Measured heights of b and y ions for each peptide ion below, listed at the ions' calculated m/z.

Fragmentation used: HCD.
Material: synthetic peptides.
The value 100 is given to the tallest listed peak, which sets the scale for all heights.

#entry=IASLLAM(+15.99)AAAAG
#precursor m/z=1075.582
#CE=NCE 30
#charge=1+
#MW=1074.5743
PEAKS
185.128: 15 = b2
272.160: 39 = b3
385.245: 100 = b4
498.329: 41 = b5
569.366: 38 = b6
578.260: 17 = y7
716.401: 40 = b7
787.438: 63 = b8
858.475: 66 = b9
929.512: 22 = b10

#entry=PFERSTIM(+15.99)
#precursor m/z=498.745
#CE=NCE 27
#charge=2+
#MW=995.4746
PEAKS
166.053: 100 = y1
245.128: 17 = b2
279.137: 12 = y2
359.680: 10 = b6^2+
374.171: 5 = b3
416.222: 11 = b7^2+
530.272: 4 = b4
617.304: 4 = b5
623.318: 9 = y5
718.352: 30 = b6
752.361: 56 = y6
831.436: 72 = b7
899.429: 75 = y7

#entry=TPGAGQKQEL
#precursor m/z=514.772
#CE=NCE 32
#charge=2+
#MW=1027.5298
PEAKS
132.102: 15 = y1
199.108: 26 = b2
256.129: 15 = b3
261.145: 3 = y2
327.166: 10 = b4
384.188: 2 = b5
384.704: 13 = b8^2+
387.211: 2 = y7^2+
389.203: 4 = y3
415.722: 2 = y8^2+
449.225: 15 = b9^2+
464.248: 100 = y9^2+
512.246: 10 = b6
517.298: 15 = y4
640.341: 12 = b7
645.357: 2 = y5
702.378: 17 = y6
768.400: 7 = b8
773.415: 11 = y7
830.437: 44 = y8
897.442: 5 = b9
927.489: 8 = y9